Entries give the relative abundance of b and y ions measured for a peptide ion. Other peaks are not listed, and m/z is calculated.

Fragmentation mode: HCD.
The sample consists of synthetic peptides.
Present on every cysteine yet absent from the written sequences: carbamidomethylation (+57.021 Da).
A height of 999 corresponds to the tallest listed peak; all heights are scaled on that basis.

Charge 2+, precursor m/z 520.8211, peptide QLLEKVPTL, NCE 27
132.102	290	y1
233.150	170	y2
242.150	290	b2
330.202	999	y3
355.234	230	b3
400.250	130	y7^2
429.271	150	y4
455.274	70	b8^2
557.366	260	y5
612.372	40	b5
686.408	410	y6
711.440	160	b6
799.492	490	y7
909.540	50	b8
912.576	40	y8

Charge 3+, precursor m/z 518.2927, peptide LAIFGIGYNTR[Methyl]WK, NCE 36
147.113	30	y1
185.128	420	b2
298.213	40	b3
333.192	50	y2
359.703	30	y5^2
441.235	60	y6^2
469.746	290	y7^2
503.309	50	y3
526.288	150	y8^2
554.799	330	y9^2
604.357	100	y4
628.333	310	y10^2
684.875	30	y11^2
718.399	300	y5
720.393	30	y12^2
881.463	190	y6
938.484	999	y7
1051.568	100	y8
1108.590	320	y9
1255.658	100	y10

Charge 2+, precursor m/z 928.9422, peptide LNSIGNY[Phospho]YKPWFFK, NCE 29
147.113	170	y1
228.134	360	b2
294.181	320	y2
315.166	609	b3
441.250	170	y3
485.272	40	b5
599.315	40	b6
627.329	60	y4
686.810	70	y9^2
715.321	649	y10^2
724.382	999	y5
771.863	340	y11^2
815.379	519	y12^2
842.344	80	b7
852.477	180	y6
872.400	310	y13^2
1005.408	50	b8
1015.540	290	y7
1133.503	50	b9
1258.570	160	y8
1372.613	160	y9
1429.634	889	y10
1542.718	70	y11
1563.703	40	b12

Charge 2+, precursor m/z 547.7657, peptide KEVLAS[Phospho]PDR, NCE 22
175.119	280	y1
258.145	260	b2
357.213	410	b3
387.199	999	y3
470.297	250	b4
541.334	410	b5
554.197	260	y4
625.234	380	y5
738.318	470	y6
837.387	659	y7
920.412	240	b8
966.429	859	y8

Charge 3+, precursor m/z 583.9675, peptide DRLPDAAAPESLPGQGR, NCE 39
175.119	50	y1
232.140	20	y2
257.640	90	y5^2
272.135	40	b2
334.672	10	b6^2
360.199	20	y3
370.190	30	b7^2
385.219	40	b3
405.709	10	b8^2
417.220	130	y4
454.235	60	b9^2
470.746	30	y9^2
482.272	30	b4
514.273	999	y5
597.299	290	b5
627.357	80	y6
668.336	220	b6
714.389	340	y7
739.373	340	b7
810.410	410	b8
843.432	160	y8
940.485	260	y9
1011.522	10	y10
1036.506	30	b10
1123.538	30	b11

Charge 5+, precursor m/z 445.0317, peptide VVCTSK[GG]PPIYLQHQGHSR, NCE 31
175.119	90	y1
199.144	230	b2
262.151	100	y2
292.649	30	y5^2
359.175	130	b3
361.178	330	y6^2
375.856	30	y9^3
395.200	50	b6^2
399.210	70	y3
425.207	110	y7^2
445.902	260	y11^3
456.231	420	y4
460.222	40	b4
478.253	509	y12^3
481.749	310	y8^2
558.966	30	y13^3
563.281	999	y9^2
584.290	360	y5
619.823	230	y10^2
668.349	669	y11^2
716.876	569	y12^2
721.349	430	y6
789.392	40	b6
849.407	220	y7
962.492	100	y8
1125.555	90	y9

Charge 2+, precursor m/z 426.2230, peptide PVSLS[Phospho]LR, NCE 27
175.119	180	y1
197.128	999	b2
284.160	150	b3
288.203	390	y2
397.245	10	b4
455.201	60	y3
568.285	20	y4
655.317	729	y5
754.386	280	y6

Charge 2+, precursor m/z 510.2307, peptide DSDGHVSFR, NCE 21
175.119	90	y1
203.066	90	b2
318.093	50	b3
322.187	60	y2
323.177	200	y5^2
351.688	490	y6^2
375.115	50	b4
409.219	779	y3
452.717	999	y8^2
508.288	569	y4
512.174	410	b5
611.242	370	b6
645.347	150	y5
698.274	40	b7
702.368	160	y6
817.395	140	y7
845.342	30	b8

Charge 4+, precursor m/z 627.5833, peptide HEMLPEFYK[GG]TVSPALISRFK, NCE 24
147.113	90	y1
267.109	130	b2
304.647	100	b5^2
325.703	130	y5^2
369.168	60	b6^2
382.245	130	y6^2
466.290	240	y8^2
487.624	190	y12^3
509.806	150	y9^2
511.233	619	b4
537.314	360	y4
541.979	589	y13^3
559.340	250	y10^2
591.002	410	y14^3
609.864	999	y11^2
645.303	120	b9^2
650.398	440	y5
666.367	170	y16^3
730.933	729	y12^2
737.329	739	b6
738.717	90	b18^3
745.361	80	b11^2
763.482	160	y6
788.877	110	b12^2
812.464	519	y13^2
872.922	270	b14^2
884.397	659	b7
885.999	260	y14^2
929.464	190	b15^2
999.046	120	y16^2
1047.460	300	b8

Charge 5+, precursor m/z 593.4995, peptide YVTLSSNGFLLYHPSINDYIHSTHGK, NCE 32
147.113	230	y1
204.134	220	y2
263.139	420	b2
333.670	340	y6^2
341.193	150	y3
364.187	220	b3
390.212	30	y7^2
442.241	110	y4
471.743	110	y8^2
477.271	70	b4
490.244	80	y13^3
529.273	320	y5
535.930	230	y14^3
564.303	70	b5
586.278	100	y10^2
590.285	150	y15^3
627.980	260	y16^3
642.820	90	y11^2
651.335	40	b6
665.674	350	y17^3
666.332	829	y6
686.336	170	y12^2
714.697	60	y18^3
733.704	60	y19^3
734.863	999	y13^2
748.383	40	b13^2
779.416	150	y7
803.392	250	y14^2
822.399	150	b8
884.924	120	y15^2
941.466	110	y16^2
942.479	180	y8
998.008	80	y17^2
1057.506	70	y9
1071.542	40	y18^2
1149.576	30	b20^2
1171.549	80	y10
1371.665	40	y12
1468.718	130	y13

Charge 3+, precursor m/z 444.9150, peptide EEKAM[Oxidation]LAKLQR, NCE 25
175.119	154	y1
208.634	102	y3^2
259.092	102	b2
272.682	282	y4^2
303.178	256	y2
308.200	154	y5^2
359.676	26	b6^2
364.742	128	y6^2
416.262	999	y3
438.260	230	y7^2
473.779	897	y8^2
537.826	999	y9^2
544.357	922	y4
579.813	51	b10^2
602.348	154	y10^2
605.260	26	b5
615.394	282	y5
718.344	26	b6
728.478	51	y6

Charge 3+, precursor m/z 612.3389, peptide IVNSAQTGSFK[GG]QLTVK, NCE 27
147.113	180	y1
213.160	340	b2
246.181	50	y2
327.203	40	b3
347.229	100	y3
415.758	20	y6^2
460.313	50	y4
489.293	50	y7^2
588.372	90	y5
611.843	130	y10^2
675.872	80	y11^2
711.391	180	y12^2
754.907	260	y13^2
795.418	60	b14^2
811.928	999	y14^2
830.509	80	y6
861.463	260	y15^2
977.578	70	y7
1064.610	80	y8
1121.631	230	y9
1222.679	220	y10
1350.738	70	y11
1421.775	30	y12

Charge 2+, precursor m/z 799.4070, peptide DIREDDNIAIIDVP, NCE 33
116.071	280	y1
215.139	100	y2
229.118	110	b2
429.683	80	b7^2
486.225	290	b8^2
521.744	330	b9^2
578.286	60	b10^2
629.289	30	b5
744.316	90	b6
858.359	350	b7
971.443	260	b8
1042.480	999	b9
1155.564	400	b10
1268.648	70	b11
1383.675	380	b12
1482.743	80	b13

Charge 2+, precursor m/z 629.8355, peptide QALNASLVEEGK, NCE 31
147.113	631	y1
200.103	762	b2
204.134	710	y2
313.187	552	b3
333.177	500	y3
427.230	53	b4
462.219	762	y4
473.746	26	y9^2
561.288	683	y5
585.299	53	b6
674.372	526	y6
761.404	999	y7
832.441	815	y8
946.484	789	y9
1059.568	657	y10
1130.605	105	y11